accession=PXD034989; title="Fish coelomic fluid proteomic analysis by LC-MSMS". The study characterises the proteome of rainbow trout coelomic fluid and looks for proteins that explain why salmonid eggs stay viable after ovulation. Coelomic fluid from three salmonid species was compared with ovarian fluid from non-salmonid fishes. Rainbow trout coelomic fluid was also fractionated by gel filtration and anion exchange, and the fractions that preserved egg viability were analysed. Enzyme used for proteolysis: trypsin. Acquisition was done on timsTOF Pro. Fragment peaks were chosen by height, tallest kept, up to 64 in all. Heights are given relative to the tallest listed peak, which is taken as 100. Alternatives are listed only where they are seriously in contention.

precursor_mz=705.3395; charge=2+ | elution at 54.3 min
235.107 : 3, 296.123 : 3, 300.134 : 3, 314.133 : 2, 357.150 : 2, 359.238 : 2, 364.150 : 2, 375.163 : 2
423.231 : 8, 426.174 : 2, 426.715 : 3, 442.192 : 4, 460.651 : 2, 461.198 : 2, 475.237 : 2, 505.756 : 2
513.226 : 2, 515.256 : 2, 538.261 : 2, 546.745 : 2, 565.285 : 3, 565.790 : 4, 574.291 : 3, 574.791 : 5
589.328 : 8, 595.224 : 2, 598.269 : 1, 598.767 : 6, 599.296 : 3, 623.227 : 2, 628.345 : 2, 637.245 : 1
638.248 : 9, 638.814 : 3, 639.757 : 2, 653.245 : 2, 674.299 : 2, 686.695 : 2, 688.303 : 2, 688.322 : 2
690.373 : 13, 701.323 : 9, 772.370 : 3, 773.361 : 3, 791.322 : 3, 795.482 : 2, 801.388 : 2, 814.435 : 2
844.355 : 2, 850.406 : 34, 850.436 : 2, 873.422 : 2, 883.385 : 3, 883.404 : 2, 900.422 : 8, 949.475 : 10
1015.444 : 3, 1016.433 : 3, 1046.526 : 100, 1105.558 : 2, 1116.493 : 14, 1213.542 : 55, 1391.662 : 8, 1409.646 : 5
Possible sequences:
* DFTPVC(+57.02)TTELAR [very high]
Error: -0.9 ppm | Share of listed intensity explained: 47% | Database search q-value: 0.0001 | Observed mass: 1408.664 Da | Order taken from the database: D1-F2, T8-E9, L10-R12
Matched peaks: 1046.526 [y9], 850.406 [y7], 690.373 [y6], 949.475 [y8], 589.328 [y5], 235.107 [a2], 638.814 [y11-H2O++], 565.285 [y10-H2O++], 574.291 [y10++], 461.198 [b4], 359.238 [y3], 364.150 [b3], 515.256 [y9-NH3++], 475.237 [y8++]